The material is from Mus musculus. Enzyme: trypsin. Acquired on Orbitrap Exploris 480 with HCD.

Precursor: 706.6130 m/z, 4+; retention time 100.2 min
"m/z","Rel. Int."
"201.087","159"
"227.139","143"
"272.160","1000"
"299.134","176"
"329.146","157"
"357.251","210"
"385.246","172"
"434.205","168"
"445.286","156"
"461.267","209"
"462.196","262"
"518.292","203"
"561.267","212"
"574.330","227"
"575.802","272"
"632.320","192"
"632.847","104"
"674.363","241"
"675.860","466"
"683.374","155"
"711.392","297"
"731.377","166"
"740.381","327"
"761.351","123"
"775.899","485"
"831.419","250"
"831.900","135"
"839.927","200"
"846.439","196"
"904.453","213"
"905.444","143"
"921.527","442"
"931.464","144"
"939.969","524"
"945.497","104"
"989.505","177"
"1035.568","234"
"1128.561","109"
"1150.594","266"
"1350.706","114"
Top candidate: TGLIPSNYVAEQAESIDNPLHEAAKR, 0.99
Chemical formula: C122H195N35O42
Calculated monoisotopic mass: 2822.4199 Da
Error: +1.1 ppm
Explained intensity: 87%
Bond coverage: 16 of 25
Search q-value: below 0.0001
Precursor neutral mass: 2822.423 Da
Order taken from the database: T1-L3, P5-N7, S15-I16, P19-L20, A23-R26
What each peak is: [(272.160, "b3"), (939.969, "y17++"), (775.899, "y14++"), (675.860, "y12++"), (921.527, "y8"), (740.381, "y13++"), (711.392, "y6"), (575.802, "y10++"), (1150.594, "y10"), (462.196, "int(PSNY)"), (831.419, "y15-NH3++"), (1035.568, "y9"), (574.330, "y5"), (904.453, "y16++"), (561.267, "int(PSNYV)"), (357.251, "a4"), (461.267, "y8++"), (518.292, "y9++"), (839.927, "y15++"), (846.439, "b8"), (989.505, "y18++"), (299.134, "int(PSN)"), (385.246, "b4"), (731.377, "y13-H2O++"), (201.087, "int(AE)"), (329.146, "int(AEQ)"), (445.286, "y4"), (683.374, "b7"), (931.464, "y17-NH3++"), (1350.706, "y12"), (1128.561, "b11-NH3"), (945.497, "b9")]